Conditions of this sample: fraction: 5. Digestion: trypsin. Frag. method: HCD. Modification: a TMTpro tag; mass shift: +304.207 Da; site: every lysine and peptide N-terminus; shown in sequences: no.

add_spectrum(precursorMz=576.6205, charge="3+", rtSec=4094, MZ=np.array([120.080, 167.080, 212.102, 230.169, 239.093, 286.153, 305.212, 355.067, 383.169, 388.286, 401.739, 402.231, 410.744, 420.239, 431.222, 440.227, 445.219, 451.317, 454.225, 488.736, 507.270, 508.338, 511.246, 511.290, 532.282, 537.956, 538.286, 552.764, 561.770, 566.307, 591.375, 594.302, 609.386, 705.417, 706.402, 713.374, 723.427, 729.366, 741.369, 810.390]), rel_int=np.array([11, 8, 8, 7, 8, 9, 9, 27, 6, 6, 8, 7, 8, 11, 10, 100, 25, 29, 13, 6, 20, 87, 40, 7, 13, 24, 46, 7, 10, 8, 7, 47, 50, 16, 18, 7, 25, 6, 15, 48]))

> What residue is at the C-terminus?
K = lysine.

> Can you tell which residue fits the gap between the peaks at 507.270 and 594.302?
Between the peaks lies a gap of 87.032, matching serine (S), for which the residue mass is 87.032.

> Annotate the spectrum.
- y1 +K, 451.317
- y2 +G, 508.338
- y3 +T, 609.386
- y4 +N, 723.427
- y5(2+) +P, 410.744
- b1 +D, 420.239
- b2 +S, 507.270
- b3 +S, 594.302
- b4 +F, 741.369
- y3-H2O, 591.375
- y4-H2O, 705.417
- y4-NH3, 706.402
- y5-H2O(2+), 401.739
- y5-NH3(2+), 402.231
- b5-H3PO4, 810.390
- a3, 566.307
- a4, 713.374
- int. PN, 212.102
- immonium F, 120.080
- intact tag, 305.212

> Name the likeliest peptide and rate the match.
DSSFS(+79.97)PNTGK
Estimated confidence: 99%

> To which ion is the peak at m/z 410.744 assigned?
m/z 410.744 is identified as y5(2+), representing the last 5 residues (PNTGK), charge 2+.

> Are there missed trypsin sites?
No missed sites.

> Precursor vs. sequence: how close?
Calculated m/z: 576.6214; error: -1.6 ppm.

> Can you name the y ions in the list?
y1, y2, y3, y4 and y5.